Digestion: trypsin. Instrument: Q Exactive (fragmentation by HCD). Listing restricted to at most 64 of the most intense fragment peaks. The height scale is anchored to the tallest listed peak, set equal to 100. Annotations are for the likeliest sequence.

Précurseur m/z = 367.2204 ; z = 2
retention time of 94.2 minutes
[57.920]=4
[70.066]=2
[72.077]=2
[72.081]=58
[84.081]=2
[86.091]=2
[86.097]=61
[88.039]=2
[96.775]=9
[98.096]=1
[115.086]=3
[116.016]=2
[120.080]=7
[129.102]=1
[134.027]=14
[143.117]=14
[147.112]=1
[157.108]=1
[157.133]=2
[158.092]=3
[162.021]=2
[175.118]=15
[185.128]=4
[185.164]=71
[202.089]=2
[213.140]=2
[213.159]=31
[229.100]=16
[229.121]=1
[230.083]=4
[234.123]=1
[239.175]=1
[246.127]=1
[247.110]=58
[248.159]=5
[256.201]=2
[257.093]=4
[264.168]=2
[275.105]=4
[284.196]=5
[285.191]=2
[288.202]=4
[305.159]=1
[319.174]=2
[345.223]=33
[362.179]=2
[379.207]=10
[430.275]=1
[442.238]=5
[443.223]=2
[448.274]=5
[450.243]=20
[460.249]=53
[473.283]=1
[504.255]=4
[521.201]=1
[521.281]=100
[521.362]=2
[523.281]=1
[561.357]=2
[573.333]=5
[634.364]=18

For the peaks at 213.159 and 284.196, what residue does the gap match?
The gap amounts to 71.037; the matching residue is alanine (A) at residue mass 71.037.

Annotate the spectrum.
72.081,immonium V
86.097,immonium L/I
120.080,immonium F
157.108,y1-H2O+
157.133,internal LA-CO
158.092,y1-NH3+
175.118,y1+
185.128,internal LA
185.164,a2+
213.159,b2+
256.201,a3+
284.196,b3+
305.159,y2-NH3+
362.179,y3-NH3+
379.207,y3+
450.243,y4+
504.255,y5-NH3+
521.281,y5+
634.364,y6+

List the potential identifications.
{"VLAAGFR": "confident"}